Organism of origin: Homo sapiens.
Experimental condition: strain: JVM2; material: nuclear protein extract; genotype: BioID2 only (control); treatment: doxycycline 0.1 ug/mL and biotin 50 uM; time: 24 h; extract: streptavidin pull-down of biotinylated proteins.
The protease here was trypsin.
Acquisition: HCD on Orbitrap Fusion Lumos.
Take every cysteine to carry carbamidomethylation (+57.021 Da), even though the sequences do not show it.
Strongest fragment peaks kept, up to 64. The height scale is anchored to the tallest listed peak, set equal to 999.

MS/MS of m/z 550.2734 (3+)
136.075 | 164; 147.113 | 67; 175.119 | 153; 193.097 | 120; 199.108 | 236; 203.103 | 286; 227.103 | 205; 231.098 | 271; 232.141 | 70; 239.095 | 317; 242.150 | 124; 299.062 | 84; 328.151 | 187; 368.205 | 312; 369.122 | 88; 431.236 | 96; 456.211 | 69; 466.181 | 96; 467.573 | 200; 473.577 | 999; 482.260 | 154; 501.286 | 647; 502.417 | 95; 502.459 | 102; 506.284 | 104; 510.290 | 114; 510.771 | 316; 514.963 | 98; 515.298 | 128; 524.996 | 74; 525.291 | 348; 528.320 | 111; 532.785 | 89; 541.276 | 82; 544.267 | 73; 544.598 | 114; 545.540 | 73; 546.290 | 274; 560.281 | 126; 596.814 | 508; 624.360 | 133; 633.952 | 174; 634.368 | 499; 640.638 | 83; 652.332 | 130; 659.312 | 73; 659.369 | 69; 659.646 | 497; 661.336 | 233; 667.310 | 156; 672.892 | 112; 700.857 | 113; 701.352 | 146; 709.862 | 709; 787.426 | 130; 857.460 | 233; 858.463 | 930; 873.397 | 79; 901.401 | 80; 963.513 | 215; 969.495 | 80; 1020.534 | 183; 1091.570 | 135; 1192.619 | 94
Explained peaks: 175.119 -> y1, 525.291 -> y4, 624.360 -> y5, 963.513 -> y8, 482.260 -> y8(2+), 1020.534 -> y9, 510.771 -> y9(2+), 1091.570 -> y10, 546.290 -> y10(2+), 1192.619 -> y11, 596.814 -> y11(2+), 661.336 -> y12(2+), 709.862 -> y13(2+), 473.577 -> y13(3+), 231.098 -> b2, 328.151 -> b3, 652.332 -> y12-H2O(2+), 700.857 -> y13-H2O(2+), 701.352 -> y13-NH3(2+), 203.103 -> a2, 544.267 -> prec-H2O(3+), 544.598 -> prec-NH3(3+), 456.211 -> int PETAG
Leading candidate: TEPETAGPNQVHNVR
Confidence: 99%
Modified residues: none
Formula: C68H109N23O25
Calculated mass: 1647.7965 Da
Mass error: +1.1 ppm
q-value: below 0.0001
From protein: RAS protein activator like-3 (RASAL3, Q86YV0)
Neutral mass: 1647.798 Da
Residues whose order the peaks leave open: T1-E2, P8-Q10, H12-V14